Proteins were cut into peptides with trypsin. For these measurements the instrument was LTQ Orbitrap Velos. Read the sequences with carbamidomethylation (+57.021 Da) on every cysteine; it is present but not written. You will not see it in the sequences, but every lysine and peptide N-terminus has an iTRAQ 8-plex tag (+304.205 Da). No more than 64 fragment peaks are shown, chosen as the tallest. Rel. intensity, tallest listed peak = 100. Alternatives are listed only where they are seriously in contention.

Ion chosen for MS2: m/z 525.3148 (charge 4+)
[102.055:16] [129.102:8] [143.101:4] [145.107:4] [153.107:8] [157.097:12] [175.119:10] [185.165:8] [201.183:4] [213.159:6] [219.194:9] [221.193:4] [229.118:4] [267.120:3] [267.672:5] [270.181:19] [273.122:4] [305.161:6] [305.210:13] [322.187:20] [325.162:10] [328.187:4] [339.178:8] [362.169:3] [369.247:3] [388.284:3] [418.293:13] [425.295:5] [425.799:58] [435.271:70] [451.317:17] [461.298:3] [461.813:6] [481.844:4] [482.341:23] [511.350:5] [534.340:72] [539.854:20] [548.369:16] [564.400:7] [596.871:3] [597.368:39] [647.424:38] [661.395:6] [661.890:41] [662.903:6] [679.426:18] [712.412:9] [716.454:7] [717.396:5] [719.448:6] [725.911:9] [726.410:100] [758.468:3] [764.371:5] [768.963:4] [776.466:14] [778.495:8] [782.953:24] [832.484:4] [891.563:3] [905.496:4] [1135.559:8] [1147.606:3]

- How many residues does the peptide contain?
  Residues: 12.

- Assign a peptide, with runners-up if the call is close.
  IKIDDEELVLFR
How sure: confident

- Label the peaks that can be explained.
  726.410 -> b7++, 534.340 -> y4, 435.271 -> y3, 425.799 -> b2++, 661.890 -> b6++, 597.368 -> b5++, 647.424 -> y5, 782.953 -> b8++, 482.341 -> b3++, 539.854 -> b4++, 322.187 -> y2, 102.055 -> E immonium, 776.466 -> y6, 305.210 -> intact tag, 418.293 -> b1, 175.119 -> y1, 185.165 -> LV-CO internal, 1135.559 -> y9, 213.159 -> LV internal, 305.161 -> y2-NH3, 717.396 -> b7-H2O++, 267.672 -> y4++, 905.496 -> y7, 832.484 -> b9++, 229.118 -> ID internal

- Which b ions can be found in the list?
  b1, b2, b3, b4, b5, b6, b7, b8 and b9.

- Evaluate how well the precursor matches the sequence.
  The calculated m/z is 525.3147, so the error is +0.3 ppm.